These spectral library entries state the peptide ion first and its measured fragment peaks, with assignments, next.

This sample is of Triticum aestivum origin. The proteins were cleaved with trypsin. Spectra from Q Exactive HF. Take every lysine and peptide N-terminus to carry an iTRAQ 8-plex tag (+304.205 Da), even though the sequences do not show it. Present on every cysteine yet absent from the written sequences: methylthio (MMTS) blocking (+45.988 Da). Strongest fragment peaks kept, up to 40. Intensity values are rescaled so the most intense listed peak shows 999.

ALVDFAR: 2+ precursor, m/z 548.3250
110.071 146
112.087 98 imm. R-NH3
136.075 151
139.086 108
141.093 98
145.100 106
145.109 99
147.109 95
149.116 110
158.092 190 y1-NH3
169.133 115
175.118 685 y1
201.183 355
203.183 185
205.190 227
219.194 174
221.193 105
229.129 120 y2-NH3
305.206 126
376.200 89 y3-NH3
376.245 461 b1
393.223 780 y3
420.201 112
451.314 180
469.271 161
489.329 225 b2
508.251 101 y4
533.793 85
534.294 93
588.396 91 b3
607.318 108 y5
703.424 439 b4
720.401 260 y6
791.439 999
873.446 103
929.521 97
937.534 93
947.529 247
951.540 117
953.543 109
Probability: 0.99

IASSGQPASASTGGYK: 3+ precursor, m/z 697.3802
136.075 106 imm. Y
141.102 200 internal PA-CO
145.100 120
145.109 85
161.110 90
163.110 140
169.096 214 internal PA
175.119 63
201.184 198
219.193 150
238.118 280 internal PAS-H2O
256.128 225 internal PAS
276.157 69
303.275 147
305.207 78
309.154 108
351.706 108
418.292 235 b1
451.315 262 y1
469.244 106
470.239 130
473.265 78
489.329 233 b2
614.376 110 y2
671.399 137 y3
674.381 87
688.384 65
720.415 100 b5
728.421 261 y4
737.434 74
820.473 131 a6
829.465 152 y5
848.474 999 b6
880.475 95
908.538 76
916.495 151 y6
987.536 74 y7
990.433 59
1016.565 58 b8
1074.560 73 y8
Probability: 0.99

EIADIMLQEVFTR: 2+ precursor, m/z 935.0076
104.053 116 imm. M
136.075 116
141.092 91
145.109 93
147.108 81
149.116 91
157.096 87
175.118 360 y1
201.182 302
203.183 127
205.190 193
219.193 141
259.093 83
259.140 92 y2-NH3
300.154 111 internal IAD
323.930 83
331.080 83
357.176 87 internal QEV
434.251 999 b1
519.342 123 a2
522.300 166 y4
547.334 267 b2
618.369 89 b3
651.338 81 y5
687.836 81
733.395 343 b4
779.405 89 y6
846.480 216 b5
977.520 233 b6
1023.519 212 y8
1136.607 491 y9
1251.635 226 y10
1322.669 419 y11
1347.720 86 b9
1435.773 324 y12
1436.753 301
1546.778 104
1564.788 467
1566.779 188
1650.808 112
Probability: 0.99

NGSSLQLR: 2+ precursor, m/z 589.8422
110.071 116
141.093 118
143.101 107
145.100 178
145.109 125
158.092 158 y1-NH3
159.104 84
161.110 102
163.110 86
175.118 459 y1
201.184 484
203.183 226
209.757 172
219.195 228
221.194 104
291.667 135
300.672 177
305.207 98 tag ion
336.209 214
350.206 321
391.724 117
414.275 81
419.251 154 b1
423.723 352
442.267 131
451.312 209
501.769 121
581.327 193 precursor-NH3++
636.395 204
650.333 93 b4
699.403 83
760.430 182 y7
824.452 131
857.446 92
874.472 999
891.476 176 b6
960.485 126
1032.562 117
1034.578 200
1036.573 256
Probability: 0.98

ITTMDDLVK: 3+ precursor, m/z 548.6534
104.053 159 imm. M
129.102 77
130.065 164
136.075 92
141.093 106
141.102 225
143.100 155
145.100 140
145.109 131
147.108 92
159.091 321
169.097 191
175.118 74
201.123 249 internal DL-CO
201.184 384
203.183 125
219.195 301
221.194 123
229.117 87 internal DL
259.092 132
305.210 228 tag ion
359.740 89
418.292 504 b1
451.315 999 y1
501.329 72 b2-H2O
519.342 92 b2
537.334 204
550.383 456 y2
591.373 109
602.379 113 b3-H2O
604.353 72
606.355 138
620.386 131 b3
621.427 81
624.366 152
718.474 202
810.447 101
866.457 74 b5
981.482 552 b6
1094.563 87 b7
Probability: 0.99